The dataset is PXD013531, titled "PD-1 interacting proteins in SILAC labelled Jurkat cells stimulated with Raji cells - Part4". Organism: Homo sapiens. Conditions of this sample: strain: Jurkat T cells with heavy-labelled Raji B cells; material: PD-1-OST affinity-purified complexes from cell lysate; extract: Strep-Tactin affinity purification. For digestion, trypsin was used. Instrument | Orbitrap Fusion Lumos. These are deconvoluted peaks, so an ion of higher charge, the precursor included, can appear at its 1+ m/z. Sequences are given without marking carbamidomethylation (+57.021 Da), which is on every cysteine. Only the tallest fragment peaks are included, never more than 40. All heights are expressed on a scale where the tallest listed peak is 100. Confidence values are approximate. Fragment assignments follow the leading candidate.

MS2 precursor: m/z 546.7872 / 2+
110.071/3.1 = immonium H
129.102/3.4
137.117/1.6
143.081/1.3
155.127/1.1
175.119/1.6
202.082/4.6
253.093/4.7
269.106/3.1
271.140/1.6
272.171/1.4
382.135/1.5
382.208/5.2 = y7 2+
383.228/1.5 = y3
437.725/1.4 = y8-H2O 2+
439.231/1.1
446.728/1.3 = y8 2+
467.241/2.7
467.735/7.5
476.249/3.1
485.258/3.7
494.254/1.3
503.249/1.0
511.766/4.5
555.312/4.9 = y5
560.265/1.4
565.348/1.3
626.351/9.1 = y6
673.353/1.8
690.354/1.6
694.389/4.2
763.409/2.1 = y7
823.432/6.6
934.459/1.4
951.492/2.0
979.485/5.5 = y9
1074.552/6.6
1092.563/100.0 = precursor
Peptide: LSEHATAPTR(+10), firm
Modified residues: a heavy SILAC label on R10
Elemental formula: C39[13C]6H75N11[15N]4O16
Theoretical neutral mass: 1091.5599 Da
Matched intensity: 63%
Backbone bonds with an ion: 6 of 9
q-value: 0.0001
Organism: Homo sapiens
Observed mass: 1091.560 Da
Stretches of unproven order: T6-A7, P8-R10